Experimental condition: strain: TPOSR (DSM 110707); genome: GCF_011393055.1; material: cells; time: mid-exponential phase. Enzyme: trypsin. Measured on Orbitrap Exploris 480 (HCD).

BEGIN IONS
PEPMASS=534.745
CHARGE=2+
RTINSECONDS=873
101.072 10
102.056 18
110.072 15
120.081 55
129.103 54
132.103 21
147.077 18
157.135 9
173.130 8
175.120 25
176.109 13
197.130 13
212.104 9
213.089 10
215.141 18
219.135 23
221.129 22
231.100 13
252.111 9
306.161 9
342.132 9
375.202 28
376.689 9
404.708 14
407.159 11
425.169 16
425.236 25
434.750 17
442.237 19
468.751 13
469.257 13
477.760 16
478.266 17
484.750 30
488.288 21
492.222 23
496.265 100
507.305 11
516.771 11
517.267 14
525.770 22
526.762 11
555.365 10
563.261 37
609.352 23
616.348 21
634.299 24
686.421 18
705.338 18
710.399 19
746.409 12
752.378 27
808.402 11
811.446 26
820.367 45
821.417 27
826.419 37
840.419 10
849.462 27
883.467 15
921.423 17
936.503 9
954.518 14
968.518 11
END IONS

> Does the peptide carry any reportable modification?
None to report.

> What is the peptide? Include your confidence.
FTDAAAGEMR, 99%

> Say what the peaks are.
* 102.056 = Imm-E
* 120.081 = Imm-F
* 175.120 = y1
* 221.129 = a2
* 306.161 = y2
* 492.222 = y4
* 563.261 = y5
* 634.299 = y6
* 705.338 = y7
* 820.367 = y8
* 921.423 = y9

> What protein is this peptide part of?
ATP-dependent helicase/nuclease subunit A (addA, A0A1M6H9V7, Desulfofundulus thermosubterraneus), residues 60 to 69.

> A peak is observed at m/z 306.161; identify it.
The identity of the m/z 306.161 peak is y2: the last 2 residues (MR), charge 1+.